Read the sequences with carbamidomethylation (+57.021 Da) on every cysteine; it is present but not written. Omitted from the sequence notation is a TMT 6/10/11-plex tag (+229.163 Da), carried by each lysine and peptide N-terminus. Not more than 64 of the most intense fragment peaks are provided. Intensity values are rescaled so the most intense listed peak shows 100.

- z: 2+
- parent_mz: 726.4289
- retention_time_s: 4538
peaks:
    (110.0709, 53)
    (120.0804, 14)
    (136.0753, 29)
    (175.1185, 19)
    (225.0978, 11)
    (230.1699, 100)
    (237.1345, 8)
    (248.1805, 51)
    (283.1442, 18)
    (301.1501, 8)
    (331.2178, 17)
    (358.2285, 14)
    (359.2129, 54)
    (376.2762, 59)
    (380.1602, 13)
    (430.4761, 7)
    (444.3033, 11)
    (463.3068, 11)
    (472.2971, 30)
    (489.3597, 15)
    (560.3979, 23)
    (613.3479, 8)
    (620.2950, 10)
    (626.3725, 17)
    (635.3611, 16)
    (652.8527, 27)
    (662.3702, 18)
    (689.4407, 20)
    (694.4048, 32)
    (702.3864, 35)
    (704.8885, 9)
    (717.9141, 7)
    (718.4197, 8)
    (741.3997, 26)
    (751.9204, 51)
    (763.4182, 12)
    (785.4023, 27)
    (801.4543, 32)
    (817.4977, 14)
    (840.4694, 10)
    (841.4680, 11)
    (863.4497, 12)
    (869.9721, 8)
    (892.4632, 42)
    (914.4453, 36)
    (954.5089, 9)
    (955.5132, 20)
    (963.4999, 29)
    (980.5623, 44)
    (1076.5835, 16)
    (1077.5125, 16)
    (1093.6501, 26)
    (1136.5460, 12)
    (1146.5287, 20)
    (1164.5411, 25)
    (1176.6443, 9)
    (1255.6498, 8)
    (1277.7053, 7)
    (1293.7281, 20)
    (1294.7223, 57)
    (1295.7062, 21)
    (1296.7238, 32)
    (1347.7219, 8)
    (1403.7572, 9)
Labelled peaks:
| m/z | ion |
|---|---|
| 376.28 | y1 |
| 489.36 | y2 |
| 560.40 | y3 |
| 689.44 | y4 |
| 817.50 | y5 |
| 980.56 | y6 |
| 1093.65 | y7 |
| 359.21 | b1 |
| 472.30 | b2 |
| 635.36 | b3 |
| 763.42 | b4 |
| 892.46 | b5 |
| 963.50 | b6 |
| 1076.58 | b7 |
| 331.22 | a1 |
| 444.30 | a2 |
| 717.91 | precursor-NH3²⁺ |
| 136.08 | imm Y |
| 230.17 | cleaved tag |
| 718.42 | precursor-NH3²⁺ M+1 |
Proposed sequence: EIYQEALK (very high, 99%)
Modifications: only the fixed ones
Calculated mass: 1450.8437 Da
Precursor mass error: -0.3 ppm
Intensity explained: 40%
Source protein: Tetratricopeptide repeat domain 19 (TTC19, A0ABI7ZL88)
Position in protein: 341-348
Observed mass: 1450.843 Da
Order not fixed by the main ion series: none

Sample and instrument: Sampled organism(s): Felis catus. The peptides come from proteins digested with trypsin. MS used: Orbitrap Fusion Lumos.